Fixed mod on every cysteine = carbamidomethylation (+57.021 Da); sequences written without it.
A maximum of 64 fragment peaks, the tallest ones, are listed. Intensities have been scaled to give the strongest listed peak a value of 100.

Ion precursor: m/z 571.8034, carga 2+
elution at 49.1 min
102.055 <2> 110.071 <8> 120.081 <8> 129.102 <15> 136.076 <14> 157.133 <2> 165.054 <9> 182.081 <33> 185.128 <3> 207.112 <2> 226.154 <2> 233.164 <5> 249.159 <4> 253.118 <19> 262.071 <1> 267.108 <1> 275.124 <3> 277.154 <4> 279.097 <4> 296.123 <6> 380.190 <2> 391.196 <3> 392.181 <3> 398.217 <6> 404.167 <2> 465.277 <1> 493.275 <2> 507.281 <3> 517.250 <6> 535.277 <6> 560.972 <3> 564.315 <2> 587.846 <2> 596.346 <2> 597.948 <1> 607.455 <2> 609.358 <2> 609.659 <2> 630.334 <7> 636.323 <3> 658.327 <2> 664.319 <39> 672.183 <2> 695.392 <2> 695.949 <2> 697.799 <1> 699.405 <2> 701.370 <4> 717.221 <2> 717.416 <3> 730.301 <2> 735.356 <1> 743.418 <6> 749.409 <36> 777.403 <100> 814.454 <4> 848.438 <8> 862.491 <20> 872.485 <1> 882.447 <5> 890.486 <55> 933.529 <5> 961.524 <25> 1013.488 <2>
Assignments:
b6: 777.403
b7: 890.486
b5: 664.319
a6: 749.409
y1: 182.081
b8: 961.524
a7: 862.491
y2: 253.118
immonium Y: 136.076
immonium H: 110.071
immonium F: 120.081
b3: 398.217
b4: 535.277
IHHE internal: 517.250
y7: 882.447
a8: 933.529
a2: 233.164
LA internal: 185.128
a5: 636.323
HH internal: 275.124
a4: 507.281
HHE internal: 404.167
HEL internal: 380.190
HELL internal: 493.275
LA-CO internal: 157.133
immonium E: 102.055
HE internal: 267.108
Top hit: FIHHELLAY
Probability correct: 0.99
Modifications: none; Calculated monoisotopic mass: 1141.5920 Da; Share of listed intensity explained: 77%; Bond coverage: 7 of 8

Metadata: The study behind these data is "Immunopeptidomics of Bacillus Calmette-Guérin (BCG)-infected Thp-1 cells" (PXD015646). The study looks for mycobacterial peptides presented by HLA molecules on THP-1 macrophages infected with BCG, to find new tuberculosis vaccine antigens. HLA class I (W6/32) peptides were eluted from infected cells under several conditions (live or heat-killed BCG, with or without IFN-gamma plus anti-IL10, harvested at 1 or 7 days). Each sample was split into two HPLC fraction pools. Sample conditions: organism: Homo sapiens infected with Mycobacterium bovis BCG; strain: THP-1; material: macrophage-like cells (PMA-differentiated); treatment: infection with BCG-GFP; extract: HLA class I-bound peptides (W6/32 immunoprecipitation); fraction: pooled even HPLC fractions. Protease: none. Data were collected on Orbitrap Fusion Lumos.